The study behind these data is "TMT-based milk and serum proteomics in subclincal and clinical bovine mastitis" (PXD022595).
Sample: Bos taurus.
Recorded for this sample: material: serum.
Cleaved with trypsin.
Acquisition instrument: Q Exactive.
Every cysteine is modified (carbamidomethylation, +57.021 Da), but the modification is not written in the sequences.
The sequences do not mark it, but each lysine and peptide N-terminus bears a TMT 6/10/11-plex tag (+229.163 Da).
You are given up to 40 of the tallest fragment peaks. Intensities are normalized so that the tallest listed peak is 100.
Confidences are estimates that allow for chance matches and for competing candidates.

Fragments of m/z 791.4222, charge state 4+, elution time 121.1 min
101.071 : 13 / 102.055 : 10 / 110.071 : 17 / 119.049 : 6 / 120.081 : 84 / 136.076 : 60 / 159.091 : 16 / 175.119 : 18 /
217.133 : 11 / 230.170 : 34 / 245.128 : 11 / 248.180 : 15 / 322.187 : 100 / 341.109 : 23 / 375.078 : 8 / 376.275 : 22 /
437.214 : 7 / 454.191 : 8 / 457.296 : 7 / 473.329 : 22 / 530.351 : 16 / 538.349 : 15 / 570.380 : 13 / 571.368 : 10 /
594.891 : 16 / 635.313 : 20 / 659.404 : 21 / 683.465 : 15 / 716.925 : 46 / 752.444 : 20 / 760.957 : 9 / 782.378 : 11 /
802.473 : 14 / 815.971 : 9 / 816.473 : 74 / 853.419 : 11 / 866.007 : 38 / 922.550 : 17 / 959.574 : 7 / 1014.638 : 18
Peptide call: LLDKFIEDAQVLYSSEAFPTN(+0.98)FR (prob. 99%)
Share of listed intensity explained: 70% | Bond coverage: 14 of 22 | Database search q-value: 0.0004
Peak annotations:
101.071,Imm-Q
102.055,Imm-E
120.081,Imm-F
136.076,Imm-Y
175.119,y1
217.133,internal FP-28
230.170,tag ion
245.128,internal FP
322.187,y2
437.214,y3
538.349,b5^2
571.368,b3
594.891,b6^2
635.313,y5
716.925,b8^2
752.444,b9^2
782.378,y6
816.473,b10^2
853.419,y7
866.007,b11^2
922.550,b12^2